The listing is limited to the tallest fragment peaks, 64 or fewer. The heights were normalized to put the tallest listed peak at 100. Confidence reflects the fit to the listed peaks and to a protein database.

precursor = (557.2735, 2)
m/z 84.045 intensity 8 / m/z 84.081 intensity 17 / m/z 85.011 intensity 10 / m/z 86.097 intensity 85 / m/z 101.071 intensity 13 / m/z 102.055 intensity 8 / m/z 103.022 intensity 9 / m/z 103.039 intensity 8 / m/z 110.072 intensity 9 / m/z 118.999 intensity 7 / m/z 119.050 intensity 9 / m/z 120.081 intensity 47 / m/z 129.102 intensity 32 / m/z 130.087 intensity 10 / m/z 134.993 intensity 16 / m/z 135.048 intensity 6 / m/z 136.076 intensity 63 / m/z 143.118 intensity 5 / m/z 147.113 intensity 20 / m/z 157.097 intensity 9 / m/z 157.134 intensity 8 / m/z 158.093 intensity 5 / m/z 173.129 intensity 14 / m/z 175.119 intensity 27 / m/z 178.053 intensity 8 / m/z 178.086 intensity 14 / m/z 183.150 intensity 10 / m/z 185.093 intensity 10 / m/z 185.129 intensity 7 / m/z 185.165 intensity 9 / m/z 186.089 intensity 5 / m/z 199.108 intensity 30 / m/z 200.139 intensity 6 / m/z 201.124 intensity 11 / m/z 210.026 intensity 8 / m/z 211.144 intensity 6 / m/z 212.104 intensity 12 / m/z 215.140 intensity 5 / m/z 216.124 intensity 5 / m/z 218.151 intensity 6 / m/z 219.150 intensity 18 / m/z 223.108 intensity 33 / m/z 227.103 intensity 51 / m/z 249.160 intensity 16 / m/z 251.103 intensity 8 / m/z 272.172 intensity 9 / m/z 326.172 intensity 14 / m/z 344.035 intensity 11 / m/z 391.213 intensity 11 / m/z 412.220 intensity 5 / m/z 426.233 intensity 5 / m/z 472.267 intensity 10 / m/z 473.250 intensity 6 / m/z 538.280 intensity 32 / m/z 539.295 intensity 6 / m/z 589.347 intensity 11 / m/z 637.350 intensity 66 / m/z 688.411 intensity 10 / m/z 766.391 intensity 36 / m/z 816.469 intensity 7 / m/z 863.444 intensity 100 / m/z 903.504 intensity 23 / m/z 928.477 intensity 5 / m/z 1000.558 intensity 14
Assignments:
m/z 84.045: E-H2O immonium
m/z 86.097: L/I immonium
m/z 102.055: E immonium
m/z 120.081: F immonium
m/z 136.076: Y immonium
m/z 157.097: internal SP-CO
m/z 158.093: y1-NH3
m/z 175.119: y1
m/z 185.093: internal SP
m/z 199.108: internal PE-CO
m/z 223.108: a2
m/z 227.103: internal PE
m/z 251.103: b2
m/z 326.172: internal PEV
m/z 391.213: y3
m/z 538.280: y4
m/z 637.350: y5
m/z 766.391: y6
m/z 863.444: y7
Candidate: YSPEVFICR
How sure: 0.99
Alternatives: none
Modified residues: none; Calculated monoisotopic mass: 1112.5325 Da; Error: -0.0 ppm; Share of listed intensity explained: 58%; Protein's organism: Saccharomyces cerevisiae; Observed mass: 1112.532 Da; Order taken from the database: Y1-S2, I7-C8

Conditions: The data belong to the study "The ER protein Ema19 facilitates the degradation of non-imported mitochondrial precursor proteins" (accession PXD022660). The study covers Chlamydomonas reinhardtii and Saccharomyces cerevisiae. The study asks how the ER membrane protein Ema19 affects the fate of mitochondrial precursor proteins that fail to be imported in yeast. Experimental condition: material: cell lysate; medium: full medium with 2% glucose; extract: GFP-Trap co-immunoprecipitation, on-bead tryptic digest. Proteins were cut into peptides with trypsin. Data acquired on Q Exactive HF. Where isotope peaks gave a fragment's charge, it was converted to its singly charged m/z.